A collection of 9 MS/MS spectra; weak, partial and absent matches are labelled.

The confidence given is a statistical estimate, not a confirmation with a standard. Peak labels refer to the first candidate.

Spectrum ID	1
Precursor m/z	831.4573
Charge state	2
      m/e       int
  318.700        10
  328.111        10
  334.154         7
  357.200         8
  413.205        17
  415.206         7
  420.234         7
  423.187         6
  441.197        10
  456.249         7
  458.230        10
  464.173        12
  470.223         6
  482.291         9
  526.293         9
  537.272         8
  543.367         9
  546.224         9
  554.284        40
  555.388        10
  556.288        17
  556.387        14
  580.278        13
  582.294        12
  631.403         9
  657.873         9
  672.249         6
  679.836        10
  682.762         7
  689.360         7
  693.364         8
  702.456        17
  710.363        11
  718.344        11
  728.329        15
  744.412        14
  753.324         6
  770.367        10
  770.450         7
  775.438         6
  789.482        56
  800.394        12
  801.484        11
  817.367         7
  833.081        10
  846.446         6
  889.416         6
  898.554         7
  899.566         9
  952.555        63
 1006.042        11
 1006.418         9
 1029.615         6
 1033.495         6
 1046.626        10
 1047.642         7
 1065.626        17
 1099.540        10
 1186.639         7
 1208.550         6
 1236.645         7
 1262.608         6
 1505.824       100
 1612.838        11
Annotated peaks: 555.388 y5 | 702.456 y6 | 789.482 y7 | 952.555 y8 | 1065.626 y9 | 1505.824 y13 | 710.363 b7 | 1047.642 y9-H2O | 744.412 y13-H2O²⁺ | 441.197 PDDL internal | 554.284 PDDLL internal
Candidates:
  GVPDDLLYSFPVVIK, fairly confident, 90%
Monoisotopic mass: 1660.9076 Da
Explained intensity: 42%
Neutral mass: 1660.900 Da
Order not shown by the fragments: G1-V2, P3-L6, P11-K15

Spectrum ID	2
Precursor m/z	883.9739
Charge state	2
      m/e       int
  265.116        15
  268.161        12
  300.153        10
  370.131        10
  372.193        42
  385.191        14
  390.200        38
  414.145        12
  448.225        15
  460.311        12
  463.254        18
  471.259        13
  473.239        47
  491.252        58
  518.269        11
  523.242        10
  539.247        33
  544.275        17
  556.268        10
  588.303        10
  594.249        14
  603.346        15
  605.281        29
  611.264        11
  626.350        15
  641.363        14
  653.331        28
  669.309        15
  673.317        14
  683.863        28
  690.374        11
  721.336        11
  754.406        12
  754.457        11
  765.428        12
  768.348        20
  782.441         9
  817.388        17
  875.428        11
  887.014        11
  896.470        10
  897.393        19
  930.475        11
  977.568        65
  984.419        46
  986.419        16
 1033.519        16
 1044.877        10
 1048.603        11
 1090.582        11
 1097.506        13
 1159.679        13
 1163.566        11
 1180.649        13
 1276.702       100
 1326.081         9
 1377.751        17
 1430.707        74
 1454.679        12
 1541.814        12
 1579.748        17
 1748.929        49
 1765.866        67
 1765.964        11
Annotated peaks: 460.311 y4 | 977.568 y9 | 1048.603 y10 | 1276.702 y12 | 1377.751 y13 | 390.200 b3 | 491.252 b4 | 588.303 b5 | 372.193 b3-H2O | 473.239 b4-H2O | 463.254 a4
Candidates:
  [Delta:H(2)C(2)]-VTYTPMAPGSYLISIK, tentative, 40%
Neutral mass: 1765.933 Da

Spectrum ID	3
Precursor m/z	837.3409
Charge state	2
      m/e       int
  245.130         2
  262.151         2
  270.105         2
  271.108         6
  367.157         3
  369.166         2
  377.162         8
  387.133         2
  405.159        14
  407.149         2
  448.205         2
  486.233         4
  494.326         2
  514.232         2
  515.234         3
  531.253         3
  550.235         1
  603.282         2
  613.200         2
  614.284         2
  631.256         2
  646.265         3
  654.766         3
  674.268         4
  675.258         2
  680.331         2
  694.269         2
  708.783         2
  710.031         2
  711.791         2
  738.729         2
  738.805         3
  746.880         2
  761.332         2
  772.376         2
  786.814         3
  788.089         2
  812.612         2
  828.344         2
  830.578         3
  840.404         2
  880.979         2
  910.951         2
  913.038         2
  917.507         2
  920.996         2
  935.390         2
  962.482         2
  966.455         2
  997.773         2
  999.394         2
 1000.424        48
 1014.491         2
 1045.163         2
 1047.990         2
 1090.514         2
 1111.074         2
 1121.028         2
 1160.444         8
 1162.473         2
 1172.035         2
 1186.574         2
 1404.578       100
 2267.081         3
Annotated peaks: 614.284 y4 | 1000.424 y7 | 1160.444 y8 | 1404.578 y10 | 270.105 b3 | 367.157 b4 | 514.232 b5 | 674.268 b6 | 694.269 y10-NH3²⁺ | 486.233 a5 | 646.265 a6 | 828.344 precursor-H2O²⁺ | 245.130 PF internal | 387.133 C[Carbamidomethyl]PE internal | 405.159 PFC[Carbamidomethyl] internal | 631.256 PFC[Carbamidomethyl]PE internal
Candidates:
  [Delta:H(2)C(2)]-DGAPFC[Carbamidomethyl]PEC[Carbamidomethyl]YFER, doubtful, 30%
Neutral mass: 1672.667 Da

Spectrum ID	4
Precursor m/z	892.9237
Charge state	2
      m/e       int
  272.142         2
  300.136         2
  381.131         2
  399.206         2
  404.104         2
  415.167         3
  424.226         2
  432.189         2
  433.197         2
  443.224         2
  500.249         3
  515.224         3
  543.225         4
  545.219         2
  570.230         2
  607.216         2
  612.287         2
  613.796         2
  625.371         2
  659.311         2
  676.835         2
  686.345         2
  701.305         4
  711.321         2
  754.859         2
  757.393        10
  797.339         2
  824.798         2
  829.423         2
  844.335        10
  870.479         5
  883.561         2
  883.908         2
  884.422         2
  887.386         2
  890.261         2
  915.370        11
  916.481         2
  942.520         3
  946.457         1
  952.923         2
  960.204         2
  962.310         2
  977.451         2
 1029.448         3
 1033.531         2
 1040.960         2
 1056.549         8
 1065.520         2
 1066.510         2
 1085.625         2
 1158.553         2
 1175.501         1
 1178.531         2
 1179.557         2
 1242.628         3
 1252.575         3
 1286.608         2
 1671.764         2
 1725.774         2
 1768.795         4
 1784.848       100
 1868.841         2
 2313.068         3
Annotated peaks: 399.206 y3 | 500.249 y4 | 757.393 y7 | 870.479 y8 | 1056.549 y10 | 1242.628 y11 | 300.136 b2 | 415.167 b3 | 543.225 b4 | 844.335 b6 | 915.370 b7 | 676.835 y12-H2O²⁺ | 797.339 b14-NH3²⁺ | 272.142 a2 | 883.908 precursor-H2O²⁺ | 884.422 precursor-NH3²⁺ | 1784.848 precursor
Candidates:
  [Delta:H(2)C(2)]-IC[Carbamidomethyl]DQWDALGSLTHSR, fairly confident, 90%
Monoisotopic mass: 1783.8312 Da
Explained intensity: 65%
Neutral mass: 1783.833 Da
Order not shown by the fragments: I1-C2, G9-L11, H13-R15

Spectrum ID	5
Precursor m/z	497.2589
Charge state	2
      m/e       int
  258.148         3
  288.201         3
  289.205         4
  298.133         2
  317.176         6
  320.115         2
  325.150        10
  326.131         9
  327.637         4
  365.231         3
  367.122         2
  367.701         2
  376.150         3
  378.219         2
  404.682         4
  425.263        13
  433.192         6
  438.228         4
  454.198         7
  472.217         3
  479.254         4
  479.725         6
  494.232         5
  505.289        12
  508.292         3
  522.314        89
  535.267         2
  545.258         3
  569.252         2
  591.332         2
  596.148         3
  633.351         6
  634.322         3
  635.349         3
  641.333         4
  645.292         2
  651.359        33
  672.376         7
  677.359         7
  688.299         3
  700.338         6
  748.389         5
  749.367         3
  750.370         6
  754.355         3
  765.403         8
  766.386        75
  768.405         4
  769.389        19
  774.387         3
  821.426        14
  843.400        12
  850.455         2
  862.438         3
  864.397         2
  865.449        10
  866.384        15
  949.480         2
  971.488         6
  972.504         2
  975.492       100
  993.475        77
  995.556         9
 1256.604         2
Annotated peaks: 288.201 y2 | 425.263 y3 | 522.314 y4 | 651.359 y5 | 766.386 y6 | 865.449 y7 | 569.252 b5 | 505.289 y4-NH3 | 633.351 y5-H2O | 634.322 y5-NH3 | 317.176 y5-H2O²⁺ | 749.367 y6-NH3 | 325.150 b3-H2O | 326.131 b3-NH3 | 454.198 b4-H2O | 688.299 b6-H2O
Candidates:
  QVN[Deamidated]EPHIR, confident, 99%
Monoisotopic mass: 992.5039 Da
Explained intensity: 42%
Neutral mass: 992.503 Da
Order not shown by the fragments: I7-R8

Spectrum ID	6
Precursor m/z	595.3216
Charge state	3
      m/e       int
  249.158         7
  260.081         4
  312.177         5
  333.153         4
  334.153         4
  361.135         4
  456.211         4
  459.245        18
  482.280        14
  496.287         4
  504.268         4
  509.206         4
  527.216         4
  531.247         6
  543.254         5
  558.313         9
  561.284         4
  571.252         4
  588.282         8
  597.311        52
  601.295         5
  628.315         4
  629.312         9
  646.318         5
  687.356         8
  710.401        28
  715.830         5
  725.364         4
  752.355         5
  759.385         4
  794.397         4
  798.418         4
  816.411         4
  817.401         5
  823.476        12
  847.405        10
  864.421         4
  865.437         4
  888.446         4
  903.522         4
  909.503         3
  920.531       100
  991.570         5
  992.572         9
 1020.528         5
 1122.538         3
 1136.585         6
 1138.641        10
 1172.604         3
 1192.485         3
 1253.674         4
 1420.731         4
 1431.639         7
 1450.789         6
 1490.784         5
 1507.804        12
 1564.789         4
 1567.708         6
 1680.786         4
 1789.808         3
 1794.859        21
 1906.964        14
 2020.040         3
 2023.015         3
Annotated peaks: 482.280 y4 | 597.311 y5 | 710.401 y6 | 823.476 y7 | 920.531 y8 | 991.570 y9 | 496.287 y9²⁺ | 1138.641 y10 | 1450.789 y13 | 1507.804 y14 | 646.318 b6 | 864.421 b8 | 1490.784 y14-NH3 | 628.315 b6-H2O | 847.405 b8-NH3 | 249.158 a2
Candidates:
  LYGPTNFAPIIN[Deamidated]HVAR, confident, 99%
Monoisotopic mass: 1782.9417 Da
Explained intensity: 51%
Neutral mass: 1782.943 Da
Order not shown by the fragments: L1-Y2, P4-N6, H13-R16

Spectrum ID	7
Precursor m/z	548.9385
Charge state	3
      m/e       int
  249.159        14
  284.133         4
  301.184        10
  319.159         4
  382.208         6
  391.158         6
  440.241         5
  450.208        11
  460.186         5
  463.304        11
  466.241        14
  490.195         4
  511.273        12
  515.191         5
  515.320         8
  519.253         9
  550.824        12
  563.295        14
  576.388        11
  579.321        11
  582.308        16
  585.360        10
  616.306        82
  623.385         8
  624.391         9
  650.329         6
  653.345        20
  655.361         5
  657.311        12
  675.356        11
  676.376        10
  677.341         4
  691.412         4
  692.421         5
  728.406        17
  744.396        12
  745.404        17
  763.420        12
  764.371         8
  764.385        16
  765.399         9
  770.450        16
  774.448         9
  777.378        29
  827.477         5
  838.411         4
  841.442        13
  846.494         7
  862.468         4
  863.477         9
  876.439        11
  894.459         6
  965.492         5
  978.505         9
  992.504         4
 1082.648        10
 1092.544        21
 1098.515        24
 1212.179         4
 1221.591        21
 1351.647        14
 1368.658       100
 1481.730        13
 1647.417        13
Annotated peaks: 519.253 y5 | 616.306 y6 | 744.396 y7 | 978.505 y9 | 1092.544 y10 | 1221.591 y11 | 1368.658 y12 | 1481.730 y13 | 1351.647 y12-NH3 | 249.159 a2
Candidates:
  YIFENSFKPEAGSR, confident, 99%
Monoisotopic mass: 1643.7944 Da
Explained intensity: 36%
Neutral mass: 1643.794 Da
Order not shown by the fragments: S6-F7, E10-R14

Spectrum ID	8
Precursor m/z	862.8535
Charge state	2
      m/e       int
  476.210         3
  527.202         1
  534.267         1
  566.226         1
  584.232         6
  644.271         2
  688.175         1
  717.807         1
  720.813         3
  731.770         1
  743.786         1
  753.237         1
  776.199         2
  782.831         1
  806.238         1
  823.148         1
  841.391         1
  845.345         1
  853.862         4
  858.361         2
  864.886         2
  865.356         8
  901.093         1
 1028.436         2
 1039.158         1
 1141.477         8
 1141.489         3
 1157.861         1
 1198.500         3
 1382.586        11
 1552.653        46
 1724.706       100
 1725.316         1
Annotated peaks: 476.210 y4 | 858.361 y8 | 1028.436 y10 | 1141.477 y11 | 1198.500 y12 | 1382.586 y14 | 1552.653 y16 | 584.232 b7 | 566.226 b7-H2O | 1724.706 precursor
Candidates:
  GDP[Oxidation]GPSGP[Oxidation]P[Oxidation]GPP[Oxidation]GDDGER, doubtful, 35%
Neutral mass: 1723.692 Da

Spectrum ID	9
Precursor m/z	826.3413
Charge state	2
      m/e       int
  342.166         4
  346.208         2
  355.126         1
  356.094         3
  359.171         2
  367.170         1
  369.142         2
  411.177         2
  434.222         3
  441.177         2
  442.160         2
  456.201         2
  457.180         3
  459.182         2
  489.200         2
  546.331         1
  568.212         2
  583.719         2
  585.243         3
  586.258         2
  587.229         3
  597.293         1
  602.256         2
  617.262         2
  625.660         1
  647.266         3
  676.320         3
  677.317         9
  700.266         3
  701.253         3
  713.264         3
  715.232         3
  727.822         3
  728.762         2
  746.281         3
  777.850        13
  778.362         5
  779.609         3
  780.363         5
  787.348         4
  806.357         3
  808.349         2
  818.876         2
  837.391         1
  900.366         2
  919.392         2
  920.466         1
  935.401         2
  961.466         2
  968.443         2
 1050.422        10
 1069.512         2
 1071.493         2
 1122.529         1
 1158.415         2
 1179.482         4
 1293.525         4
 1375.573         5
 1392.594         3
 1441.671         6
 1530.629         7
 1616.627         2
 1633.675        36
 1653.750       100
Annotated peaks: 434.222 y4 | 677.317 y6 | 806.357 y7 | 935.401 y8 | 1050.422 y9 | 1179.482 y10 | 1293.525 y11 | 647.266 y11²⁺ | 1392.594 y12 | 359.171 b3 | 602.256 b5 | 1375.573 y12-NH3 | 456.201 b4-NH3 | 585.243 b5-NH3 | 700.266 b6-NH3
Candidates:
  QMVNEDEEN[Deamidated]QDTAK, tentative, 60%
  QMVNEDEENQ[Deamidated]DTAK, doubtful, 35%
Neutral mass: 1650.668 Da

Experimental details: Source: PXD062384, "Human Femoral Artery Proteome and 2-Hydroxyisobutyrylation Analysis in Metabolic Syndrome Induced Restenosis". Sample: Homo sapiens. The study examines how metabolic syndrome relates to restenosis after stenting in peripheral arterial disease, profiling the proteome and lysine 2-hydroxyisobutyrylation (Khib) in human femoral artery tissue. Whole-proteome and Khib-modified peptide analyses were performed on restenotic vessels from patients with and without metabolic syndrome. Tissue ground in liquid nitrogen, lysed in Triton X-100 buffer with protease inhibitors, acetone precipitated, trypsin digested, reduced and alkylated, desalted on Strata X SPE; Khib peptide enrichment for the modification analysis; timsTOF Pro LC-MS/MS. The peptides come from proteins digested with trypsin. The data come from timsTOF Pro. Processing: isotope clusters collapsed and converted to charge 1; other peaks left as measured.